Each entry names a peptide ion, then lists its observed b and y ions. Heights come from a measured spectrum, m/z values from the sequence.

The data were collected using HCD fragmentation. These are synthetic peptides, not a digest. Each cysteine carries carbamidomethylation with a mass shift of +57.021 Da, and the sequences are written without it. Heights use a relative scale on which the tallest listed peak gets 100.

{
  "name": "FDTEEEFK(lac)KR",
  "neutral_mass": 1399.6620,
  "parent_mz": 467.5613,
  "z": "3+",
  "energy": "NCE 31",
  "ms2": [[175.119, 100, "y_1"], [252.169, 1, "y_3++"], [263.103, 24, "b_2"], [303.214, 11, "y_2"], [325.703, 4, "y_4++"], [390.224, 6, "y_5++"], [454.745, 17, "y_6++"], [493.193, 1, "b_4"], [503.330, 36, "y_3"], [519.267, 30, "y_7++"], [569.791, 89, "y_8++"], [613.782, 2, "b_9++"], [627.304, 83, "y_9++"], [650.398, 34, "y_4"], [751.278, 1, "b_6"], [779.441, 33, "y_5"], [908.484, 48, "y_6"], [1037.526, 15, "y_7"]]
}

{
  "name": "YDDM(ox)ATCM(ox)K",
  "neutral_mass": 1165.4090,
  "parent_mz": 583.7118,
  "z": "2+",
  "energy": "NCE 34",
  "ms2": [[147.113, 48, "y_1"], [279.098, 100, "b_2"], [294.148, 59, "y_2"], [394.124, 82, "b_3"], [541.160, 27, "b_4"]]
}

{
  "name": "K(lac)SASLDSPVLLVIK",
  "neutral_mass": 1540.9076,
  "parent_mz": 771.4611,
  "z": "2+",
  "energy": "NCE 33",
  "ms2": [[147.113, 41, "y_1"], [260.197, 34, "y_2"], [288.155, 72, "b_2"], [359.193, 100, "b_3"], [359.265, 30, "y_3"], [446.225, 18, "b_4"], [472.349, 38, "y_4"], [479.248, 6, "b_9++"], [492.310, 9, "y_9++"], [535.790, 4, "b_10++"], [559.309, 5, "b_5"], [585.433, 25, "y_5"], [674.336, 7, "b_6"], [684.502, 5, "y_6"], [761.368, 8, "b_7"], [781.555, 41, "y_7"], [868.587, 48, "y_8"], [957.489, 19, "b_9"], [983.614, 72, "y_9"], [1070.573, 8, "b_10"], [1096.698, 42, "y_10"], [1183.730, 65, "y_11"], [1254.767, 73, "y_12"], [1341.799, 44, "y_13"]]
}